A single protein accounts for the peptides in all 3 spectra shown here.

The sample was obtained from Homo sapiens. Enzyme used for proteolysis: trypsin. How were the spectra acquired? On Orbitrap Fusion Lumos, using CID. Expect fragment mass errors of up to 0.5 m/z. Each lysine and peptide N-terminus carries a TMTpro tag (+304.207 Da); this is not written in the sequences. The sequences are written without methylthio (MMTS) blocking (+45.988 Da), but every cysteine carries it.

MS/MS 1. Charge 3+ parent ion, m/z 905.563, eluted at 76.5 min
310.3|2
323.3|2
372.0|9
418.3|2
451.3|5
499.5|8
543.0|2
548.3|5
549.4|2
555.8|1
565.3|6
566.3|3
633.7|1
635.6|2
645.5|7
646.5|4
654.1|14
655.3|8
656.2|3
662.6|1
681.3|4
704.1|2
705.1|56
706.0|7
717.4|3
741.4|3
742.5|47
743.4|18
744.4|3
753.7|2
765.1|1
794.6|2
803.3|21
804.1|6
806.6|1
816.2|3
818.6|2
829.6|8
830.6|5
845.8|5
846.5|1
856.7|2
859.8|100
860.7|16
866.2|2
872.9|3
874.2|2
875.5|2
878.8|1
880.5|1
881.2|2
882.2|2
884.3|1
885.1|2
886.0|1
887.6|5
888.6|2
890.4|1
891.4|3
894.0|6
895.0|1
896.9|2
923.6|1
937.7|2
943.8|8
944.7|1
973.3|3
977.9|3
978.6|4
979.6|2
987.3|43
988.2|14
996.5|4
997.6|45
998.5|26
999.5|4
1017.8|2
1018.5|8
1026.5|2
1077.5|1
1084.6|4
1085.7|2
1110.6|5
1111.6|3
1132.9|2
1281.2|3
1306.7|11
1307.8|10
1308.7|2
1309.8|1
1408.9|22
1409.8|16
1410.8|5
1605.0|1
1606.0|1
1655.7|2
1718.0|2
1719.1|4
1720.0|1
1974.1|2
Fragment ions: 372.0 [y4++] | 451.3 [y1+] | 499.5 [y7++] | 543.0 [b4++] | 548.3 [y2+] | 549.4 [y2+ isotope] | 645.5 [y3+] | 646.5 [y3+ isotope] | 654.1 [y10++] | 655.3 [b7++] | 705.1 [b8++] | 742.5 [y4+] | 743.4 [y4+ isotope] | 753.7 [b9++] | 803.3 [b10++] | 816.2 [y14++] | 829.6 [y5+] | 830.6 [y5+ isotope] | 859.8 [b11++] | 937.7 [b3+] | 943.8 [b13++] | 987.3 [b14++] | 997.6 [y7+] | 998.5 [y7+ isotope] | 1084.6 [b4+] | 1085.7 [b4+ isotope] | 1110.6 [y8+] | 1111.6 [y8+ isotope] | 1306.7 [y10+] | 1307.8 [y10+ isotope] | 1408.9 [b8+] | 1409.8 [b8+ isotope] | 1605.0 [b10+] | 1606.0 [b10+ isotope] | 1718.0 [b11+]
Putative IDs:
  KTVFPGAVPVLPASPPPK 99%

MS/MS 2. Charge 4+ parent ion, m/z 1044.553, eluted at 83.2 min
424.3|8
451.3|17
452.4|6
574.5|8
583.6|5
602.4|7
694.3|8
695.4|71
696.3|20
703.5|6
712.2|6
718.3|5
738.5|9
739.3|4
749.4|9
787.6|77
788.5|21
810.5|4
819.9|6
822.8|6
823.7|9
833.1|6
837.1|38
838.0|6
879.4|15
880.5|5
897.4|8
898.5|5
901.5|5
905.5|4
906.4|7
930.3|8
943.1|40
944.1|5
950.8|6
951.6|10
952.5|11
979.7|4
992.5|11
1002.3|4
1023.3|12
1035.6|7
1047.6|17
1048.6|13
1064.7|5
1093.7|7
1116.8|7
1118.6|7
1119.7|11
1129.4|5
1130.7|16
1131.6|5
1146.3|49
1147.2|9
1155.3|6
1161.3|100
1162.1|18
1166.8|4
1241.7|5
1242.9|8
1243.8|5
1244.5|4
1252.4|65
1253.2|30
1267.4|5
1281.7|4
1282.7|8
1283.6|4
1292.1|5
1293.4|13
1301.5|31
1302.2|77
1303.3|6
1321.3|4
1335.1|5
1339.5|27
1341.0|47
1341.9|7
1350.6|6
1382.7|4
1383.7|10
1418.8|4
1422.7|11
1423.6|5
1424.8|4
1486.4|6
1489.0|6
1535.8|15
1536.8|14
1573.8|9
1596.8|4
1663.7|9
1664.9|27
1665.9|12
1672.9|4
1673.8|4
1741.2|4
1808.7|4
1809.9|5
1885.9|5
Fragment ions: 451.3 [y1+] | 452.4 [y1+ isotope] | 602.4 [b3+] | 695.4 [y3+] | 696.3 [y3+ isotope] | 749.4 [b4+] | 787.6 [y8++] | 810.5 [y4+] | 837.1 [b12++] | 879.4 [y5-H2O+] | 897.4 [y5+] | 898.5 [y5+ isotope] | 943.1 [b14++] | 1047.6 [b7-NH3+] | 1048.6 [b7-NH3+ isotope] | 1064.7 [b7+] | 1146.3 [y14++] | 1161.3 [b25+++] | 1252.4 [y16++] | 1301.5 [b20++] | 1422.7 [b10+] | 1535.8 [b11+] | 1536.8 [b11+ isotope] | 1573.8 [y8+] | 1672.9 [b12+] | 1673.8 [b12+ isotope]
Putative IDs:
  ALLFSNNTQELHPDPFQTEDPFKSDPFK 99%

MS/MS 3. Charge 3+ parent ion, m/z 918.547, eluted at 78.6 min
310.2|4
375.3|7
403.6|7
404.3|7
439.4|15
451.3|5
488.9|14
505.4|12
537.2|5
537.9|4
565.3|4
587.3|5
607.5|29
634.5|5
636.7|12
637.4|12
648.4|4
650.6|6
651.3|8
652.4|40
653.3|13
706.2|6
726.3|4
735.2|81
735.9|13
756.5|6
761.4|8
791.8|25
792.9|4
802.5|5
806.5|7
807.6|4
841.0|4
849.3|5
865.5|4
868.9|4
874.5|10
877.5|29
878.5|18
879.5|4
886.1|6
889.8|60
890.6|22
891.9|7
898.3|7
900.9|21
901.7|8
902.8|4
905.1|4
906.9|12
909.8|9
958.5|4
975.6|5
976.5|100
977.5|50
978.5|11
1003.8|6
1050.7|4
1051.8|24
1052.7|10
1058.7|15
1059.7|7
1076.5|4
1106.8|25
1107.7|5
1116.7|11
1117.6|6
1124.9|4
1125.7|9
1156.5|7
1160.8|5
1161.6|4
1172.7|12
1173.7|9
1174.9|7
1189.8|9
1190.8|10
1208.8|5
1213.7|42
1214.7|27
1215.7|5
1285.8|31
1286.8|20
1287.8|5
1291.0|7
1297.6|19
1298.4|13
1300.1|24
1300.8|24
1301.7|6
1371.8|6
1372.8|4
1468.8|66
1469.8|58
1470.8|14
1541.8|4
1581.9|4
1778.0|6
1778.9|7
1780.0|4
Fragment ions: 375.3 [y3+] | 439.4 [b6++] | 488.9 [b7++] | 505.4 [b2+] | 607.5 [y8++] | 651.3 [y9++] | 652.4 [b3+] | 653.3 [b3+ isotope] | 735.2 [y11++] | 791.8 [y12++] | 806.5 [b5+] | 807.6 [b5+ isotope] | 841.0 [y13++] | 877.5 [b6+] | 878.5 [b6+ isotope] | 889.8 [y14++] | 958.5 [b7-H2O+] | 976.5 [b7+] | 977.5 [b7+ isotope] | 1051.8 [y18++] | 1116.7 [y7+] | 1117.6 [y7+ isotope] | 1172.7 [b9+] | 1173.7 [b9+ isotope] | 1213.7 [y8+] | 1214.7 [y8+ isotope] | 1285.8 [b10+] | 1286.8 [b10+ isotope] | 1300.8 [y9+] | 1301.7 [y9+ isotope] | 1371.8 [y10+] | 1372.8 [y10+ isotope] | 1468.8 [y11+] | 1469.8 [y11+ isotope] | 1581.9 [y12+] | 1778.0 [y14+] | 1778.9 [y14+ isotope]
Putative IDs:
  TVFPGAVPVLPASPPPKDSLR 99%

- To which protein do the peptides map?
  Epidermal growth factor receptor substrate 15-like 1 (EPS15L1, Q9UBC2).

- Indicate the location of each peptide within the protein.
  KTVFPGAVPVLPASPPPK (216-233), TVFPGAVPVLPASPPPKDSLR (217-237), ALLFSNNTQELHPDPFQTEDPFKSDPFK (605-632).

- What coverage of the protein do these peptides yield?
  50 of 864 amino acid residues (6%).